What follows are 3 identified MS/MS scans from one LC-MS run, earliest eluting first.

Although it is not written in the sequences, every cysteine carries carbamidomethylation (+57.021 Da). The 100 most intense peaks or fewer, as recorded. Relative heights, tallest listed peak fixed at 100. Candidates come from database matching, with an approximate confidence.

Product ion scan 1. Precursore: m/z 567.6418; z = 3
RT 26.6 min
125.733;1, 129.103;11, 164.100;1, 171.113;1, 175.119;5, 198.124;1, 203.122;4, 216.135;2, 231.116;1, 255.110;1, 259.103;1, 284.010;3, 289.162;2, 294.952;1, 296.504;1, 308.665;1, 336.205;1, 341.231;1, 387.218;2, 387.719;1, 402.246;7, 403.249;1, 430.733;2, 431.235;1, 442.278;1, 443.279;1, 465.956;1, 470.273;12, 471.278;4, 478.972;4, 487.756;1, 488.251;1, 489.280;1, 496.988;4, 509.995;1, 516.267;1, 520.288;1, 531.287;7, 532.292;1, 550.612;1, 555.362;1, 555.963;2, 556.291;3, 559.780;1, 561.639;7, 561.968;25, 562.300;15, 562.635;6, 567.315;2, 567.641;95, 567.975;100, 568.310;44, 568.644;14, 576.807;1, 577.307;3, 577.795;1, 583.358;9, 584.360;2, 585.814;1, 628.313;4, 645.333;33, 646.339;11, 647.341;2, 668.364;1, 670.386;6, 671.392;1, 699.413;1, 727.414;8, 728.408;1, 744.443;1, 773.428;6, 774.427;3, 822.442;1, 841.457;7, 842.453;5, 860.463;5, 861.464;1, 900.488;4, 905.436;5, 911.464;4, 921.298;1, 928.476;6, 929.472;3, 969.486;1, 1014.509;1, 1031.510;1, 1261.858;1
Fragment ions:
  175.119 y1+
  289.162 y2+
  402.246 y3+
  531.287 y4+
  645.333 y5+
  773.428 y6+
  387.218 y6++
  860.463 y7+
  430.733 y7++
  487.756 y8++
  1031.510 y9+
  516.267 y9++
  559.780 y10++
  341.231 b3+
  470.273 b4+
  583.358 b5+
  670.386 b6+
  727.414 b7+
  841.457 b8+
  928.476 b9+
  585.814 b11++
  628.313 y5-NH3+
  1014.509 y9-NH3+
  911.464 b9-NH3+
  520.288 b10-NH3++
  576.807 b11-H2O++
  577.307 b11-NH3++
  442.278 a4+
  555.362 a5+
  699.413 a7+
  900.488 a9+
  561.639 precursor-H2O+++
  561.968 precursor-NH3+++
  567.641 precursor+++
  198.124 int(SK-H2O)
  216.135 int(SK)
  259.103 int(SGN)
  387.719 y6++ 13C
  403.249 y3+ 13C
  431.235 y7++ 13C
  471.278 b4+ 13C
  532.292 y4+ 13C
  562.300 precursor-NH3+++ 13C
  562.635 precursor-NH3+++ 13C2
  567.975 precursor+++ 13C
  568.310 precursor+++ 13C2
  568.644 precursor+++ 13C3
  584.360 b5+ 13C
  646.339 y5+ 13C
  647.341 y5+ 13C2
  671.392 b6+ 13C
  774.427 y6+ 13C
  842.453 b8+ 13C
  861.464 y7+ 13C
  929.472 b9+ 13C
Putative peptide: RALELSGNSKNELNR, 99%
Modifications: none
Explained intensity: 89%
Taxon: Homo sapiens

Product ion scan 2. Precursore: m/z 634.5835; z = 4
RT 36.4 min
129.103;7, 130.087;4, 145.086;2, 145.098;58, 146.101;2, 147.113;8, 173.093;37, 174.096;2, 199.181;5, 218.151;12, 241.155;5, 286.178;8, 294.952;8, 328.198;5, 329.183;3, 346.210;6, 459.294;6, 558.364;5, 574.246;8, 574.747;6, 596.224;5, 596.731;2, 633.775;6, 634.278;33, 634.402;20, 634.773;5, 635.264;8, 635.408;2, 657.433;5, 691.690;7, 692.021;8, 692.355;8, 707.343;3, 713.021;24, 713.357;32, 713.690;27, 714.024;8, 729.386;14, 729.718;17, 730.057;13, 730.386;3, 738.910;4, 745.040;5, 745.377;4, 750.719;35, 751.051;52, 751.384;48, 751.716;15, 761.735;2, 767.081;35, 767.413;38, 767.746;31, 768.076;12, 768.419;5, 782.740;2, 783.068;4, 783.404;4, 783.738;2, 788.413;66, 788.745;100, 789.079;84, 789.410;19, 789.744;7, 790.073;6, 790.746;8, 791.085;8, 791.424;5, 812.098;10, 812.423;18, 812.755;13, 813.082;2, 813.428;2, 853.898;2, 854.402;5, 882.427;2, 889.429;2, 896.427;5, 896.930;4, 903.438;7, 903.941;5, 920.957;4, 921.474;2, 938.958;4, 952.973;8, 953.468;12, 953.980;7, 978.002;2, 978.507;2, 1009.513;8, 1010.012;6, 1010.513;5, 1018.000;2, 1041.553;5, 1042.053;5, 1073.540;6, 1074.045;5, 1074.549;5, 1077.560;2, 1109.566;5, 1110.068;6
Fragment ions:
  147.113 y1+
  218.151 y2+
  346.210 y3+
  459.294 y4+
  558.364 y5+
  657.433 y6+
  713.021 y17+++
  750.719 y18+++
  788.413 y19+++
  812.098 y20+++
  173.093 b2+
  286.178 b3+
  129.103 y1-H2O+
  130.087 y1-NH3+
  328.198 y3-H2O+
  329.183 y3-NH3+
  145.098 a2+
  146.101 a2+ 13C
  174.096 b2+ 13C
  713.357 y17+++ 13C
  713.690 y17+++ 13C2
  714.024 y17+++ 13C3
  751.051 y18+++ 13C
  751.384 y18+++ 13C2
  751.716 y18+++ 13C3
  788.745 y19+++ 13C
  789.079 y19+++ 13C2
  789.410 y19+++ 13C3
Putative peptide: TALLNM[+15.9949]DRENREQYQVVIQAK, 99%
Modifications: oxidation on M6
Explained intensity: 56%
Taxon: Homo sapiens

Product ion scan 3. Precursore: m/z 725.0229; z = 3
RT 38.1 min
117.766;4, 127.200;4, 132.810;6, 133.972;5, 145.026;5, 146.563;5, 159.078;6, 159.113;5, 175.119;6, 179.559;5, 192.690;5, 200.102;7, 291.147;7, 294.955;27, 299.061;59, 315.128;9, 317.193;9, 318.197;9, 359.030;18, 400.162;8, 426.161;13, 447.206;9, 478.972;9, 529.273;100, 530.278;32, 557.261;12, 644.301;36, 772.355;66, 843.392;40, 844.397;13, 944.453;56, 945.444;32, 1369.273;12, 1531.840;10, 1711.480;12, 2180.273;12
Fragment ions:
  175.119 y1+
  317.193 y3+
  529.273 y5+
  644.301 y6+
  843.392 y8+
  944.453 y9+
  557.261 b5+
  772.355 b7+
  426.161 b4-H2O+
  200.102 int(AQ)
  315.128 int(DAQ)
  530.278 y5+ 13C
  844.397 y8+ 13C
Putative peptide: EDAQINTTIGSVTAQDPDAAR, 90%
Modifications: none
Explained intensity: 59%
Taxon: Homo sapiens

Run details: The sample was sourced from Homo sapiens. The digestion used trypsin. Fragmentation was carried out by HCD.